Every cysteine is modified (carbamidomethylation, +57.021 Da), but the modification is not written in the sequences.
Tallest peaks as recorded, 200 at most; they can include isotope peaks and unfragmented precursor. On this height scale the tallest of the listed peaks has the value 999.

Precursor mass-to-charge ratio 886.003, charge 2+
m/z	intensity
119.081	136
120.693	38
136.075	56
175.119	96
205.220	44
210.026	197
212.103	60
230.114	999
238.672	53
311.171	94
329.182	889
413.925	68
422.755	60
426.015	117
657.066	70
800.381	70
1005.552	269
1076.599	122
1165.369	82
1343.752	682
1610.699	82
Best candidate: TQVVPGIAPHGGQLIQR
ID confidence: 90%
Monoisotopic mass: 1769.9901 Da | Intensity explained: 75% | Bond coverage: 6 of 16 | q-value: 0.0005 | Protein: Sulfate adenylyltransferase (sat, Q31RJ2) | Location: 2-18 | Precursor neutral mass: 1769.991 Da
Assignments:
y1 175.119
b2-H2O 212.103
b2 230.114
b3-H2O 311.171
b3 329.182
y9 1005.552
y10 1076.599
y13 1343.752

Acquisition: The sample was prepared from Synechococcus elongatus PCC 7942 = FACHB-805. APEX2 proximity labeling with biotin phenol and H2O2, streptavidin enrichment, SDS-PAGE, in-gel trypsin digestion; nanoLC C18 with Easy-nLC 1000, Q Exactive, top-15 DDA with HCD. Sample details: strain: PCC 7942; material: cells; genotype: sucrose export strain (CscB-SPS); extract: streptavidin-enriched biotinylated proteins; comparison: NblS-APEX2 bait versus parent strain without fusion. The protease here was trypsin. Mass spectrometer: Q Exactive. Note that fragments of known charge are reported as if singly charged.